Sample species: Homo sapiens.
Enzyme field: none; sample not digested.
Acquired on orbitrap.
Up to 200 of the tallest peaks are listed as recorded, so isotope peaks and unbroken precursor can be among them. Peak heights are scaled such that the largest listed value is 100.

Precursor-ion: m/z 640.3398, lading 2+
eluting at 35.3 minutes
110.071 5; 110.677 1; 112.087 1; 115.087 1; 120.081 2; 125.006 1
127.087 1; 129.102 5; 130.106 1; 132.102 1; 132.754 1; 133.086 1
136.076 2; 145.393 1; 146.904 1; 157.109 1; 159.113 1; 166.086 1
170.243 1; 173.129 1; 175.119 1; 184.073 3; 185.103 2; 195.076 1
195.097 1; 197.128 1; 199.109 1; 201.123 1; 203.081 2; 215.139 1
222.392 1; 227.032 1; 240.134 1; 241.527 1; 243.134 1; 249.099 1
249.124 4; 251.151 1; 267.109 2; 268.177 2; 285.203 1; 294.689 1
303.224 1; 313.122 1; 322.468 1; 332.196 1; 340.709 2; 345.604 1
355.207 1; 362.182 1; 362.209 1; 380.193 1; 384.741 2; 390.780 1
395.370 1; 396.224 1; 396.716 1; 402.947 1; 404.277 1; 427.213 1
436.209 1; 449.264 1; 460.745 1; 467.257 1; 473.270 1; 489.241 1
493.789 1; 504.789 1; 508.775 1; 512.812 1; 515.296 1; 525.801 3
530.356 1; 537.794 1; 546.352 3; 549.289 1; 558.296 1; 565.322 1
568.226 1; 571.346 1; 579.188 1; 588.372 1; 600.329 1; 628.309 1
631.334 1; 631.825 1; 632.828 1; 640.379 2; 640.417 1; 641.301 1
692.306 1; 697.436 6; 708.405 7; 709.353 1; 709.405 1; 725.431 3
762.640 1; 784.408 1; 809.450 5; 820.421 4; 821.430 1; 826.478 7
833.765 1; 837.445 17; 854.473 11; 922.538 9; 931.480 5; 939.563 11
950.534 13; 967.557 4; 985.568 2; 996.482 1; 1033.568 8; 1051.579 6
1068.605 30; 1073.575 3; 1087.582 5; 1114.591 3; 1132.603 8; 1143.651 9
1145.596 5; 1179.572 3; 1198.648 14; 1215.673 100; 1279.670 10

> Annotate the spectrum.
166.086 = y1+ +F, 313.122 = y2+ +M(ox), 692.306 = y5+ +HEL, 285.203 = b2+ +KR, 588.372 = b4+ +FR, 294.689 = b4++, 725.431 = b5+ +H, 854.473 = b6+ +E, 967.557 = b7+ +L, 1114.591 = b8+ +M(ox), 249.124 = y2-CH4SO+, 362.209 = y3-CH4SO+, 628.309 = y5-CH4SO+, 784.408 = y6-CH4SO+, 931.480 = y7-CH4SO+, 489.241 = y7-H2O++, 1087.582 = y8-CH4SO+, 268.177 = b2-NH3+, 571.346 = b4-NH3+, 708.405 = b5-NH3+, 837.445 = b6-NH3+, 950.534 = b7-NH3+, 549.289 = b8-NH3++, 404.277 = a3+, 697.436 = a5+, 826.478 = a6+, 939.563 = a7+, 631.334 = parent-H2O++, 631.825 = parent-NH3++, 1279.670 = parent+, 362.182 = internal-HEL-H2O, 380.193 = internal-HEL, 110.071 = imm H, 112.087 = imm R-NH3, 120.081 = imm F, 709.405 = b5-NH3+ isotope

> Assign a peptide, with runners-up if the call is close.
KRFRHELM(ox)F, confident, 99%

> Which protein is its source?
Ubiquitin carboxyl-terminal hydrolase 33 (USP33, Q8TEY7), residues 617 to 625.

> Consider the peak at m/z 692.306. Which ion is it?
m/z 692.306 corresponds to y5+, i.e. the last 5 residues (HELMF), charge 1+.

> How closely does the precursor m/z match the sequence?
Expected m/z 640.3400; deviation -0.4 ppm.

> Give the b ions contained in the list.
b2, b4, b5, b6, b7 and b8.